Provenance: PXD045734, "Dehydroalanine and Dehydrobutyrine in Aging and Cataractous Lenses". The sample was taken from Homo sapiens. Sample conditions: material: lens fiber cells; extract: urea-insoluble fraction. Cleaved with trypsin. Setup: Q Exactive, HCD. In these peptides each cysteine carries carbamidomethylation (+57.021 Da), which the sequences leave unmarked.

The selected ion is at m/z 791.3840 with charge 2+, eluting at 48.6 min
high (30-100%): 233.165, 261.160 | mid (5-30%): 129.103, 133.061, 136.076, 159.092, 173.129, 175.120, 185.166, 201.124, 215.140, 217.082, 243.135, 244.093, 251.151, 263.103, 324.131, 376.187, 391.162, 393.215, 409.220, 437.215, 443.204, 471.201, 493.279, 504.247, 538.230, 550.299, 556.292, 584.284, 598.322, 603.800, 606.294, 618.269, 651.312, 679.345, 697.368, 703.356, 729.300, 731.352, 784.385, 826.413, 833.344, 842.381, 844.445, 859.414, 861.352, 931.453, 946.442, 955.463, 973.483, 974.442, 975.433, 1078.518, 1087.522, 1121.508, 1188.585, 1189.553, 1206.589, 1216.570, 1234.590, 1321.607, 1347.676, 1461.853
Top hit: LFDQFFGEHLLES (confidence 99%)
Chemical formula: C75H104N16O22; Intensity explained: 61%; Bond coverage: 9 of 12; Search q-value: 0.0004; From protein: Alpha-crystallin B chain (CRYAB, P02511); Protein's organism: Homo sapiens; Termini: one end was not made by the enzyme; Order not fixed by the main ion series: L1-F2, G7-E8, E12-S13
Assigned peaks: 215.140 = int. LE-CO, 217.082 = y2-H2O, 233.165 = a2, 243.135 = int. LE, 244.093 = int. DQ, 251.151 = int. HL, 261.160 = b2, 263.103 = int. FD, 324.131 = int. GEH, 376.187 = b3, 391.162 = int. FDQ, 437.215 = int. GEHL, 471.201 = int. FGEH, 493.279 = int. EHLL, 504.247 = b4, 538.230 = int. FDQF, 598.322 = y5, 603.800 = y10++, 651.312 = b5, 784.385 = y7, 931.453 = y8, 1078.518 = y9, 1121.508 = b9, 1189.553 = y10-NH3, 1206.589 = y10, 1216.570 = b10-H2O, 1234.590 = b10, 1321.607 = y11, 1347.676 = b11